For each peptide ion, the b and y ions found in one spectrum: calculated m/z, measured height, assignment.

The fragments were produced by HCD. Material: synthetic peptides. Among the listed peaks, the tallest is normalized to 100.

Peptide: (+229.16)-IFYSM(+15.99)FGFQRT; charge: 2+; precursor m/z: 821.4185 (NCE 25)
276.17 4.0 <y2>; 343.25 100.0 <b1>; 404.23 3.0 <y3>
490.32 30.0 <b2>; 551.29 3.0 <y4>; 608.32 7.0 <y5>
653.39 19.0 <b3>; 740.42 10.0 <b4>; 755.38 9.0 <y6>
761.89 41.0 <b10²⁺>; 887.45 8.0 <b5>; 902.42 3.0 <y7>
989.45 10.0 <y8>; 1034.52 5.0 <b6>; 1091.54 5.0 <b7>
1238.61 5.0 <b8>; 1299.58 28.0 <y10>

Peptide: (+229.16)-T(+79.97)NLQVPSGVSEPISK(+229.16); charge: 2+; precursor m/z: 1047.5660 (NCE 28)
376.28 30.0 <y1>; 411.18 40.0 <b1>; 463.31 30.0 <y2>
525.23 9.0 <b2>; 638.31 22.0 <b3>; 673.44 72.0 <y4>
766.37 49.0 <b4>; 785.46 21.0 <y13²⁺>; 802.49 10.0 <y5>
865.44 100.0 <b5>; 889.52 20.0 <y6>; 988.59 4.0 <y7>
1045.61 9.0 <y8>; 1205.61 5.0 <b9>; 1229.69 88.0 <y10>
1328.76 9.0 <y11>; 1421.69 4.0 <b11>

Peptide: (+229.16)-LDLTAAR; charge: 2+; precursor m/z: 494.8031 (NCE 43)
175.12 100.0 <y1>; 246.16 7.0 <y2>; 317.19 11.0 <y3>
343.25 19.0 <b1>; 418.24 10.0 <y4>; 458.28 99.0 <b2>
531.32 78.0 <y5>; 571.37 43.0 <b3>; 646.35 20.0 <y6>
672.41 52.0 <b4>; 743.45 27.0 <b5>

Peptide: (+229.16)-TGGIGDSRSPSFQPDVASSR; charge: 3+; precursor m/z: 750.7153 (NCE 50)
175.12 83.0 <y1>; 262.15 23.0 <y2>; 331.22 29.0 <b1>
349.18 32.0 <y3>; 366.19 2.0 <y7²⁺>; 388.24 22.0 <b2>
420.22 22.0 <y4>; 445.26 79.0 <b3>; 487.27 15.0 <b8²⁺>
519.29 100.0 <y5>; 530.78 3.0 <b9²⁺>; 558.34 26.0 <b4>
615.37 19.0 <b5>; 622.83 11.0 <b11²⁺>; 696.36 5.0 <b12²⁺>
730.39 66.0 <b6>; 731.37 47.0 <y7>; 760.39 4.0 <b13²⁺>
760.88 3.0 <y14²⁺>; 817.43 9.0 <b7>; 859.43 6.0 <y8>
866.43 2.0 <b15²⁺>; 1006.50 5.0 <y9>; 1093.53 5.0 <y10>
1190.58 9.0 <y11>; 1277.61 3.0 <y12>

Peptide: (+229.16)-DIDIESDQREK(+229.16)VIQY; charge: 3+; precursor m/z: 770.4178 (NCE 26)
310.14 2.0 <y2>; 345.20 4.0 <b1>; 458.28 2.0 <b2>
573.31 14.0 <b3>; 646.88 100.0 <y8²⁺>; 651.33 2.0 <b9²⁺>
686.39 3.0 <b4>; 715.85 1.0 <b10²⁺>; 747.91 11.0 <y10²⁺>
815.43 6.0 <b5>; 868.97 11.0 <y12²⁺>; 983.03 2.0 <y14²⁺>
1000.56 1.0 <b13²⁺>; 1017.49 21.0 <b7>

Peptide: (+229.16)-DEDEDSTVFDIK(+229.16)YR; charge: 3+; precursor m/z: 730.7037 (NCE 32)
175.12 24.0 <y1>; 338.18 4.0 <y2>; 345.20 15.0 <b1>
348.22 4.0 <y3²⁺>; 404.77 100.0 <y4²⁺>; 462.28 4.0 <y5²⁺>
474.24 7.0 <b2>; 535.81 10.0 <y6²⁺>; 585.35 5.0 <y7²⁺>
589.27 25.0 <b3>; 635.87 4.0 <y8²⁺>; 679.39 80.0 <y9²⁺>
695.44 3.0 <y3>; 718.31 11.0 <b4>; 736.90 11.0 <y10²⁺>
801.42 27.0 <y11²⁺>; 808.52 7.0 <y4>; 833.34 39.0 <b5>
858.94 4.0 <y12²⁺>; 920.37 5.0 <b6>; 923.46 8.0 <y13²⁺>
926.96 8.0 <b12²⁺>; 1008.50 13.0 <b13²⁺>; 1021.42 9.0 <b7>
1070.62 11.0 <y6>; 1120.48 5.0 <b8>; 1169.69 3.0 <y7>
1382.58 6.0 <b10>

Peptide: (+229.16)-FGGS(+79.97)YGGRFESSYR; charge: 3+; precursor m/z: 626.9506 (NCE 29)
175.12 88.0 <y1>; 338.18 8.0 <y2>; 377.24 16.0 <b1>
394.68 6.0 <y6²⁺>; 425.21 6.0 <y3>; 434.26 6.0 <b2>
472.73 7.0 <y7²⁺>; 491.28 14.0 <b3>; 501.24 9.0 <y8²⁺>
512.25 56.0 <y4>; 529.75 22.0 <y9²⁺>; 611.29 100.0 <y10²⁺>
641.29 26.0 <y5>; 788.36 31.0 <y6>

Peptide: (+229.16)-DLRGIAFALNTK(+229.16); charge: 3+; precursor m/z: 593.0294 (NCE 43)
307.69 27.0 <b3²⁺>; 336.21 25.0 <b4²⁺>; 345.20 82.0 <b1>
376.28 83.0 <y1>; 392.75 21.0 <b5²⁺>; 428.27 50.0 <b6²⁺>
458.28 16.0 <b2>; 477.32 74.0 <y2>; 501.80 67.0 <b7²⁺>
537.32 61.0 <b8²⁺>; 591.37 100.0 <y3>; 593.86 19.0 <b9²⁺>
614.38 6.0 <b3>; 650.88 25.0 <b10²⁺>; 660.40 3.0 <y10²⁺>
671.40 4.0 <b4>; 704.45 36.0 <y4>; 716.95 48.0 <y11²⁺>
775.49 21.0 <y5>; 784.49 5.0 <b5>; 855.52 9.0 <b6>
922.56 8.0 <y6>; 993.59 7.0 <y7>; 1002.59 11.0 <b7>
1073.63 14.0 <b8>; 1163.70 3.0 <y9>; 1186.71 4.0 <b9>
1300.76 3.0 <b10>